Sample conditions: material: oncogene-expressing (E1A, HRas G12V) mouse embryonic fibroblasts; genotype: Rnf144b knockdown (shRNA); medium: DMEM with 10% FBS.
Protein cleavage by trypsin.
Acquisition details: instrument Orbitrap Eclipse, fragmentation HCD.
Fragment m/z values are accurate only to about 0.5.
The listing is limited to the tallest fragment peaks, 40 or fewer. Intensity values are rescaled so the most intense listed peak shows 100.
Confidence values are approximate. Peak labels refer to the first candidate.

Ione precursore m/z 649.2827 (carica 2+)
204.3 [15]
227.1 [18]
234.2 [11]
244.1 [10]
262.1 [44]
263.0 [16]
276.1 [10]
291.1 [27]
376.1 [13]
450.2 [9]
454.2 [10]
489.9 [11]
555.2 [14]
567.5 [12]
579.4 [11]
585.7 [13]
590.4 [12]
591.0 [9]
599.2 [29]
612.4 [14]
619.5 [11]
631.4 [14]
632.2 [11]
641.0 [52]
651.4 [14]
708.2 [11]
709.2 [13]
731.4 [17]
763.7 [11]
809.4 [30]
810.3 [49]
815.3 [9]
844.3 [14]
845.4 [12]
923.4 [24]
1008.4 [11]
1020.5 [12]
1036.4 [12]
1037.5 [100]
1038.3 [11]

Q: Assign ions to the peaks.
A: 234.2 y2+, 450.2 y4+, 579.4 y5+, 708.2 y6+, 809.4 y7+, 1036.4 y9+, 262.1 b2+, 376.1 b3+, 244.1 b2-H2O+

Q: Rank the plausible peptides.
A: TC[+57.0215]NLTEEESSK
Probability: 99%

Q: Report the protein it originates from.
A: Ubiquitin carboxyl-terminal hydrolase 34 (Usp34, Q6ZQ93), residues 131 to 141.

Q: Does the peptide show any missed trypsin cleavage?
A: No missed sites.

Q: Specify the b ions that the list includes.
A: b2 and b3.